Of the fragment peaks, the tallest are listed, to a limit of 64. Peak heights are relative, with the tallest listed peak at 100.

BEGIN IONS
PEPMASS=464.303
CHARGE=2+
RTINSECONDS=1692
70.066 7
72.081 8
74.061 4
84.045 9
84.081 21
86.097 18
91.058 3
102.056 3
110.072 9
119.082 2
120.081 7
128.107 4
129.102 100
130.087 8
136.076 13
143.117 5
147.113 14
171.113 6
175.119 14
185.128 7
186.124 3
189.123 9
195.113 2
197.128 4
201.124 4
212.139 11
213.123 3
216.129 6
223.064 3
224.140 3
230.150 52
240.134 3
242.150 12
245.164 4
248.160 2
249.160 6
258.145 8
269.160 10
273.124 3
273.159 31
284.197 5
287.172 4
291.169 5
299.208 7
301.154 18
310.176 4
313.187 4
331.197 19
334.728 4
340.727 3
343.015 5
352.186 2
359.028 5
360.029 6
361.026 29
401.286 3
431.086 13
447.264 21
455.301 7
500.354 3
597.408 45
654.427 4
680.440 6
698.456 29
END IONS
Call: TKTPVLIR (firm, 99%)
PTMs: none; Chemical formula: C42H78N12O11; Share of listed intensity explained: 38%; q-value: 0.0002; Species: Mus musculus; Observed mass: 926.591 Da; Order taken from the database: T1-K2
Matched peaks: 230.15 b2, 597.41 y5, 698.46 y6, 84.08 immonium K-NH3, 331.20 b3, 86.10 immonium L/I, 175.12 y1, 212.14 b2-H2O, 72.08 immonium V, 70.07 immonium P, 455.30 parent-H2O++, 299.21 y5++, 680.44 y6-H2O, 313.19 b3-H2O, 74.06 a1, 340.73 y6-H2O++, 401.29 y3, 500.35 y4, 213.12 b2-NH3

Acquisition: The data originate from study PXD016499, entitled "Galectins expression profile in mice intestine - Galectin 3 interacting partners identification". This sample is of Mus musculus origin. Recorded for this sample: strain: C57BL/6; material: jejunum enterocytes. Enzyme used for proteolysis: trypsin. The spectra were recorded with HCD fragmentation.